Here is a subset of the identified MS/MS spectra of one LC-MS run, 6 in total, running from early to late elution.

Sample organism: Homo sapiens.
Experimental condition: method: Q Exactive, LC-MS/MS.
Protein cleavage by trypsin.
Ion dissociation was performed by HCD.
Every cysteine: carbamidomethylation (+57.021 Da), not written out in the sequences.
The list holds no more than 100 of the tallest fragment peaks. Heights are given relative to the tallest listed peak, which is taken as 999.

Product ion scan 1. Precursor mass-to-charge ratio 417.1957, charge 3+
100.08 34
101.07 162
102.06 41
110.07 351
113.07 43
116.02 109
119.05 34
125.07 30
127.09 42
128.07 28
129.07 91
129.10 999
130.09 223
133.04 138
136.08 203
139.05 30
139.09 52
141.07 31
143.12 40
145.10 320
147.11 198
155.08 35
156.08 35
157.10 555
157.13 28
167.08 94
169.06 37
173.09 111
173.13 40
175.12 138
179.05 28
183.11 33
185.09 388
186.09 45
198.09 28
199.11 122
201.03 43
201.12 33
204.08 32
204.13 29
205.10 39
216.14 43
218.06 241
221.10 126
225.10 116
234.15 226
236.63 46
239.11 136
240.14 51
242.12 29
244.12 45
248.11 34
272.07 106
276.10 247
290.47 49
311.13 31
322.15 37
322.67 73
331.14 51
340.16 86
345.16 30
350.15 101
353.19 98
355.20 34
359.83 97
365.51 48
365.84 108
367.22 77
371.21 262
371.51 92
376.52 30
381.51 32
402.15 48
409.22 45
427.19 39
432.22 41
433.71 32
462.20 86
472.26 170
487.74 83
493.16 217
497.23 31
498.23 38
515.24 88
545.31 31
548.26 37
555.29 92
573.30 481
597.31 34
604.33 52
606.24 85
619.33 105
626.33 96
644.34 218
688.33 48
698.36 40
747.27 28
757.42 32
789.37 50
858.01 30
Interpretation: [+43.0058]-TMGCLATTHSK
Est. probability: 99%
Labelled peaks: [(110.07, "imm. H"), (129.10, "y1-H2O"), (130.09, "y1-NH3"), (133.04, "imm. C(cam)"), (147.11, "y1"), (216.14, "y2-H2O"), (234.15, "y2"), (236.63, "y4++"), (248.11, "a2"), (276.10, "b2"), (322.15, "internal-TTH-H2O"), (322.67, "y6++"), (331.14, "internal-GCL"), (340.16, "internal-TTH"), (345.16, "internal-CLA"), (353.19, "y3-H2O"), (371.21, "y3"), (427.19, "internal-TTHS"), (472.26, "y4"), (487.74, "y9++"), (493.16, "b4"), (555.29, "y5-H2O"), (573.30, "y5"), (606.24, "b5"), (626.33, "y6-H2O"), (644.34, "y6")]

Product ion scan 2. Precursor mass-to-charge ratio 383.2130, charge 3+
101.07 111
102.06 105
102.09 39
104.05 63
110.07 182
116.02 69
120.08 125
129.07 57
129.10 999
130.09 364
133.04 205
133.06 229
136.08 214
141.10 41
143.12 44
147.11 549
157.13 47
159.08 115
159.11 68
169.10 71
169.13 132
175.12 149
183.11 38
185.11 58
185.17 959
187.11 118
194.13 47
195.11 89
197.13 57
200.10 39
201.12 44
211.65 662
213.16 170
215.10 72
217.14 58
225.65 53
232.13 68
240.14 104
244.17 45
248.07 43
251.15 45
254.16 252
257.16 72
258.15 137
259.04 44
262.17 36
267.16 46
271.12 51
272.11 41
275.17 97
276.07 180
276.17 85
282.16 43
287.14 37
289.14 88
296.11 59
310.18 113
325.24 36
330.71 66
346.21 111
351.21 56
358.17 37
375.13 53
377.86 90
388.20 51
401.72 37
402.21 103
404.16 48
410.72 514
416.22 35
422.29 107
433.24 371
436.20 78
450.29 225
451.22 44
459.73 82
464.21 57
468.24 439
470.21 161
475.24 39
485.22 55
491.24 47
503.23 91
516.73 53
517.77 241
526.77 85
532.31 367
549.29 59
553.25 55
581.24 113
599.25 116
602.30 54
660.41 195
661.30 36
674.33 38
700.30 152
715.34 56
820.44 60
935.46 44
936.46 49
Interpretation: LVDCKVSAQK
Est. probability: 99%
Labelled peaks: [(101.07, "imm. Q"), (129.10, "y1-H2O"), (130.09, "y1-NH3"), (133.04, "imm. C(cam)"), (147.11, "y1"), (159.08, "internal-SA"), (159.11, "internal-VS-CO"), (169.10, "internal-VS-H2O"), (185.17, "a2"), (187.11, "internal-VS"), (200.10, "internal-AQ"), (213.16, "b2"), (215.10, "internal-VD"), (248.07, "internal-DC-CO"), (257.16, "y2-H2O"), (258.15, "y2-NH3"), (275.17, "y2"), (276.07, "internal-DC"), (287.14, "internal-SAQ"), (289.14, "internal-CK"), (310.18, "b3-H2O"), (330.71, "y6++"), (346.21, "y3"), (375.13, "internal-VDC"), (388.20, "internal-CKV"), (401.72, "b7++"), (402.21, "y7-NH3++"), (404.16, "internal-DCK"), (410.72, "y7++"), (416.22, "y4-NH3"), (433.24, "y4"), (459.73, "y8-NH3++"), (468.24, "y8++"), (470.21, "b4-H2O"), (475.24, "internal-CKVS"), (503.23, "internal-VDCK"), (517.77, "y9++"), (532.31, "y5"), (660.41, "y6"), (820.44, "y7"), (935.46, "y8"), (936.46, "y8 isotope")]

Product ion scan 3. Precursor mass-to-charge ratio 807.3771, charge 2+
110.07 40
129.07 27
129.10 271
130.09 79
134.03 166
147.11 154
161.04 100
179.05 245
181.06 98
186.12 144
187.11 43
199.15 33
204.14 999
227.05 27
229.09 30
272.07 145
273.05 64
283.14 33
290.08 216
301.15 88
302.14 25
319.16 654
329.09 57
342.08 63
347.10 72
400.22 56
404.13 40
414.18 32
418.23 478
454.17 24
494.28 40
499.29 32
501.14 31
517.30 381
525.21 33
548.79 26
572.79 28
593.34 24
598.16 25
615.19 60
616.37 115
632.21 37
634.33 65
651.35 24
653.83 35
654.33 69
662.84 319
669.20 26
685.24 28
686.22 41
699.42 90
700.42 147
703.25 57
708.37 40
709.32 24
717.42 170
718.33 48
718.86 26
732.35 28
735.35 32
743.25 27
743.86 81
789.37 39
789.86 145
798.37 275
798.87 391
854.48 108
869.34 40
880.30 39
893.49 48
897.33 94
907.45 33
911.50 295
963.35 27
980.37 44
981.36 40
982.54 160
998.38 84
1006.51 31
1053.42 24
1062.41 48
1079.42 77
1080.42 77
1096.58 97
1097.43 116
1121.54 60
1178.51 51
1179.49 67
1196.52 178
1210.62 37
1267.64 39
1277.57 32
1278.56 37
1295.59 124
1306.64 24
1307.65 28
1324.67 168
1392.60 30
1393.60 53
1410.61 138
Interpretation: CQ[+0.9840]GGNNAGHTVVVDGK
Est. probability: 99%
Labelled peaks: [(110.07, "imm. H"), (129.07, "internal-AG"), (129.10, "y1-H2O"), (130.09, "y1-NH3"), (147.11, "y1"), (186.12, "y2-H2O"), (187.11, "y2-NH3"), (199.15, "internal-VV"), (204.14, "y2"), (229.09, "internal-NN"), (272.07, "b2-H2O"), (273.05, "b2-NH3"), (290.08, "b2"), (301.15, "y3-H2O"), (302.14, "y3-NH3"), (319.16, "y3"), (329.09, "b3-H2O"), (347.10, "b3"), (400.22, "y4-H2O"), (404.13, "b4"), (418.23, "y4"), (499.29, "y5-H2O"), (501.14, "b5-NH3"), (517.30, "y5"), (548.79, "y11++"), (615.19, "b6-NH3"), (616.37, "y6"), (632.21, "b6"), (634.33, "y13++"), (653.83, "y14-H2O++"), (654.33, "y14-NH3++"), (662.84, "y14++"), (685.24, "b7-H2O"), (686.22, "b7-NH3"), (703.25, "b7"), (717.42, "y7"), (743.25, "b8-NH3"), (798.37, "parent-H2O++"), (798.87, "parent-NH3++"), (854.48, "y8"), (869.34, "a9"), (880.30, "b9-NH3"), (893.49, "y9-H2O"), (897.33, "b9"), (911.50, "y9"), (980.37, "b10-H2O"), (981.36, "b10-NH3"), (982.54, "y10"), (998.38, "b10"), (1080.42, "b11-NH3"), (1096.58, "y11"), (1178.51, "b12-H2O"), (1179.49, "b12-NH3"), (1196.52, "b12"), (1210.62, "y12"), (1267.64, "y13"), (1277.57, "b13-H2O"), (1278.56, "b13-NH3"), (1295.59, "b13"), (1307.65, "y14-NH3"), (1324.67, "y14"), (1392.60, "b14-H2O"), (1410.61, "b14")]

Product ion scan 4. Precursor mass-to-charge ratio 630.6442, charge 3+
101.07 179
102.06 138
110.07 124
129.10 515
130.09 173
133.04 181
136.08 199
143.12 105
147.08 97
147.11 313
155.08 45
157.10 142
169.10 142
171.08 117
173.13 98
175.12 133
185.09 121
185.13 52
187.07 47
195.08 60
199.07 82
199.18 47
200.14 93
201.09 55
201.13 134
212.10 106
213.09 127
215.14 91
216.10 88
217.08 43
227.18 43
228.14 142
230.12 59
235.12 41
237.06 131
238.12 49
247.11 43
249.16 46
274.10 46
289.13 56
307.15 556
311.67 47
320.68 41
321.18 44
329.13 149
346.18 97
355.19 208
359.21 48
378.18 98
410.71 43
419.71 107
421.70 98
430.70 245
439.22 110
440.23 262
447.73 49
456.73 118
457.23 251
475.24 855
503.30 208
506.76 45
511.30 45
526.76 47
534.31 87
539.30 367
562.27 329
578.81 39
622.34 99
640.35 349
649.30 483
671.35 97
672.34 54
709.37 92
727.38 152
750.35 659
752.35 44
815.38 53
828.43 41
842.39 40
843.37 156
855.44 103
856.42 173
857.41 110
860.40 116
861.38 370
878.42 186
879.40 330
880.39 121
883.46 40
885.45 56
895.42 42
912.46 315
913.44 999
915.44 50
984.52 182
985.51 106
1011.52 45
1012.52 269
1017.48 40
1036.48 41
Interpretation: RGPEVTSQ[+0.9840]GVQTSSPACK
Est. probability: 99%
Labelled peaks: [(101.07, "imm. Q"), (102.06, "imm. E"), (129.10, "y1-H2O"), (130.09, "y1-NH3"), (133.04, "imm. C(cam)"), (147.11, "y1"), (155.08, "internal-GP"), (157.10, "internal-GV"), (169.10, "internal-PA"), (173.13, "internal-VT-CO"), (185.09, "internal-SP"), (187.07, "internal-Q[+0.9840]G"), (199.07, "internal-SQ[+0.9840]-H2O"), (200.14, "internal-VQ-CO"), (201.13, "internal-VT"), (212.10, "b4-NH3++"), (217.08, "internal-SQ[+0.9840]"), (228.14, "internal-VQ"), (230.12, "internal-QT"), (238.12, "y4++"), (274.10, "internal-SQ[+0.9840]G"), (289.13, "y2-H2O"), (307.15, "y2"), (311.67, "b6-H2O++"), (320.68, "b6++"), (329.13, "internal-PAC"), (355.19, "b7-H2O++"), (378.18, "y3"), (419.71, "b8-H2O++"), (430.70, "y8-H2O++"), (440.23, "b4"), (457.23, "b9++"), (475.24, "y4"), (506.76, "b10++"), (511.30, "a5"), (539.30, "b5"), (562.27, "y5"), (622.34, "b6-H2O"), (640.35, "b6"), (649.30, "y6"), (709.37, "b7-H2O"), (727.38, "b7"), (750.35, "y7"), (828.43, "a8"), (856.42, "b8"), (860.40, "y8-H2O"), (861.38, "y8-NH3"), (878.42, "y8"), (885.45, "a9"), (913.44, "b9"), (984.52, "a10"), (1012.52, "b10"), (1017.48, "y10-NH3")]

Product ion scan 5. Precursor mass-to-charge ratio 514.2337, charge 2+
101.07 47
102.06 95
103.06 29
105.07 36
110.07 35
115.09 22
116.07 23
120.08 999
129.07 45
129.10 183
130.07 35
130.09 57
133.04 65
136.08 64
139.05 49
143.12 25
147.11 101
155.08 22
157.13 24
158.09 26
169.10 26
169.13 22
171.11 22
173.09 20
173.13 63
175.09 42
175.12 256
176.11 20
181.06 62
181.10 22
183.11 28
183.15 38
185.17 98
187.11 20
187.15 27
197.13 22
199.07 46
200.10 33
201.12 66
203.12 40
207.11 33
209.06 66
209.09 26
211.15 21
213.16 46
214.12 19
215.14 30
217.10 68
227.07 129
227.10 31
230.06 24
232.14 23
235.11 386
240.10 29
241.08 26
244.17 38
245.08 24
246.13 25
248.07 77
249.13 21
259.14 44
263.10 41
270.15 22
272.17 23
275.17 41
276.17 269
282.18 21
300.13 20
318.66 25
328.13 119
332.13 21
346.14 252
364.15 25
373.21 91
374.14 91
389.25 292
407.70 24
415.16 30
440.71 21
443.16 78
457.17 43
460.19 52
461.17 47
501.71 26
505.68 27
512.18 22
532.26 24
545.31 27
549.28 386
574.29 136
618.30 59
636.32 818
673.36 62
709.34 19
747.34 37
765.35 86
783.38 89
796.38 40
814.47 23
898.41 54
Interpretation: EN[+0.9840]FSCLTR
Est. probability: 99%
Labelled peaks: [(102.06, "a1"), (120.08, "imm. F"), (133.04, "imm. C(cam)"), (158.09, "y1-NH3"), (175.12, "y1"), (187.15, "internal-LT-CO"), (197.13, "internal-LT-H2O"), (207.11, "internal-FS-CO"), (215.14, "internal-LT"), (217.10, "internal-FS-H2O"), (227.07, "b2-H2O"), (230.06, "internal-SC-H2O"), (235.11, "internal-FS"), (245.08, "b2"), (248.07, "internal-SC"), (259.14, "y2-NH3"), (263.10, "internal-N[+0.9840]F"), (276.17, "y2"), (318.66, "y5++"), (364.15, "a3"), (374.14, "b3-H2O"), (389.25, "y3"), (440.71, "y7-H2O++"), (461.17, "b4-H2O"), (532.26, "y4-NH3"), (549.28, "y4"), (618.30, "y5-H2O"), (636.32, "y5"), (783.38, "y6"), (898.41, "y7")]

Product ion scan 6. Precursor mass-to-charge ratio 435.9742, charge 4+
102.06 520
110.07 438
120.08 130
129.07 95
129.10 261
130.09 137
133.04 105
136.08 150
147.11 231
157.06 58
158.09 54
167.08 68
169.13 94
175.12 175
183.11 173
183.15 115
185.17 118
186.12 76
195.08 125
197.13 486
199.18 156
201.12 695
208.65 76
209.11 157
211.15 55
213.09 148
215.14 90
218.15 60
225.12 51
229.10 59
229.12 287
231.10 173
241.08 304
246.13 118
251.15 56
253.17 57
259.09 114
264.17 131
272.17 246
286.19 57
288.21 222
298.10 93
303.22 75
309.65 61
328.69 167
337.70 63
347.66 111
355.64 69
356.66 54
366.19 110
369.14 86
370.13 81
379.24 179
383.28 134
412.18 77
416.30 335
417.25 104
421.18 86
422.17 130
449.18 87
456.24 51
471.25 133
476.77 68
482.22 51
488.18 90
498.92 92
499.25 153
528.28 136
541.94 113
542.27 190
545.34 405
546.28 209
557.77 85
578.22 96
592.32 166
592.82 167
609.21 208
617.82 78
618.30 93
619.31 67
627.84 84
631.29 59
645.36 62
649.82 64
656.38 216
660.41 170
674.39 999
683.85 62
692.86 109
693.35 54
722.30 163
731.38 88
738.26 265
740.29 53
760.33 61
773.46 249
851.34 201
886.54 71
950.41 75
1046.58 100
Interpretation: VQ[+0.9840]EEAHCLVEELRK
Est. probability: 99%
Labelled peaks: [(102.06, "imm. E"), (110.07, "imm. H"), (129.10, "y1-H2O"), (130.09, "y1-NH3"), (133.04, "imm. C(cam)"), (147.11, "y1"), (201.12, "a2"), (208.65, "y3++"), (229.12, "b2"), (264.17, "y4-H2O++"), (286.19, "y2-NH3"), (303.22, "y2"), (328.69, "y5-H2O++"), (337.70, "y5++"), (369.14, "internal-AHC"), (416.30, "y3"), (471.25, "internal-LVEE"), (482.22, "internal-AHCL"), (545.34, "y4"), (592.32, "y9++"), (592.82, "y9++ isotope"), (627.84, "y10++"), (656.38, "y5-H2O"), (674.39, "y5"), (683.85, "y11-NH3++"), (773.46, "y6"), (886.54, "y7"), (950.41, "b8-H2O"), (1046.58, "y8")]